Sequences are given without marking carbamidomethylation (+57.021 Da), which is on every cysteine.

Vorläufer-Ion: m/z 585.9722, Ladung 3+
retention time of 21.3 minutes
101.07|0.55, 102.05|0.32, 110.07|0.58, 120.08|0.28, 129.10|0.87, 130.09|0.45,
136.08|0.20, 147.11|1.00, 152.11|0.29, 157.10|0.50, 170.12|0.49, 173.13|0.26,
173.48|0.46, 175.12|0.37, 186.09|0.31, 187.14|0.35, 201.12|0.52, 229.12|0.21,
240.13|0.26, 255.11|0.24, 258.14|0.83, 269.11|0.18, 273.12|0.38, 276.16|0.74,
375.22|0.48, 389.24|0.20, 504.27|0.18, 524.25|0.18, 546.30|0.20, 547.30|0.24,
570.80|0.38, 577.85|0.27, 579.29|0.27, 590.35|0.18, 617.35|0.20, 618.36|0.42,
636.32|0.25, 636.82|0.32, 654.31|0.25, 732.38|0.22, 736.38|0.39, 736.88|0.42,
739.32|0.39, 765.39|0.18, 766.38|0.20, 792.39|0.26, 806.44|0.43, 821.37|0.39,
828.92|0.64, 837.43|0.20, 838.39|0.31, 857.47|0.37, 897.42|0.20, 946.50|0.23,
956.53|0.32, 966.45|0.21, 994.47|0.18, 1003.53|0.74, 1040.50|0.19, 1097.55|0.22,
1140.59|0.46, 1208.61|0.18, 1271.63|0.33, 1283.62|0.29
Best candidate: VGQSIMHGK[hydroxyisobutyryl]DLEVEK (0.90)
Formula: C75H126N20O26S
Matched intensity: 60%
Bond coverage: 13 of 14
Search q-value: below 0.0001
Protein match: Adenylate cyclase type 9 (Adcy9, P51830)
Residues: 313-327
Organism: Mus musculus
Observed mass: 1754.895 Da
Residues the ladder does not order: S4-I5
Interpreted peaks:
101.07|0.55 (imm. Q), 102.05|0.32 (imm. E), 110.07|0.58 (imm. H), 120.08|0.28 (?), 129.10|0.87 (a2), 130.09|0.45 (y1-NH3),
136.08|0.20 (?), 147.11|1.00 (y1), 152.11|0.29 (?), 157.10|0.50 (b2), 170.12|0.49 (?), 173.13|0.26 (int(SI-CO)),
173.48|0.46 (?), 175.12|0.37 (?), 186.09|0.31 (int(GQ)), 187.14|0.35 (?), 201.12|0.52 (int(SI)), 229.12|0.21 (int(DL)),
240.13|0.26 (?), 255.11|0.24 (int(GQS-H2O)), 258.14|0.83 (y2-H2O), 269.11|0.18 (int(MH)), 273.12|0.38 (int(GQS)), 276.16|0.74 (y2),
375.22|0.48 (y3), 389.24|0.20 (?), 504.27|0.18 (y4), 524.25|0.18 (int(HGK[hydroxyisobutyryl]D)), 546.30|0.20 (?), 547.30|0.24 (?),
570.80|0.38 (y9++), 577.85|0.27 (?), 579.29|0.27 (?), 590.35|0.18 (?), 617.35|0.20 (y5), 618.36|0.42 (?),
636.32|0.25 (y10++), 636.82|0.32 (y10++ 13C), 654.31|0.25 (?), 732.38|0.22 (y6), 736.38|0.39 (y12++), 736.88|0.42 (y12++ 13C),
739.32|0.39 (?), 765.39|0.18 (?), 766.38|0.20 (?), 792.39|0.26 (b8-H2O), 806.44|0.43 (?), 821.37|0.39 (?),
828.92|0.64 (y14++), 837.43|0.20 (?), 838.39|0.31 (?), 857.47|0.37 (?), 897.42|0.20 (?), 946.50|0.23 (y7),
956.53|0.32 (?), 966.45|0.21 (?), 994.47|0.18 (?), 1003.53|0.74 (y8), 1040.50|0.19 (?), 1097.55|0.22 (?),
1140.59|0.46 (y9), 1208.61|0.18 (?), 1271.63|0.33 (y10), 1283.62|0.29 (?)

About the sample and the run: Source organism: Mus musculus. The proteins were cleaved with trypsin. Fragmentation was carried out by HCD, with Q Exactive Plus as the instrument.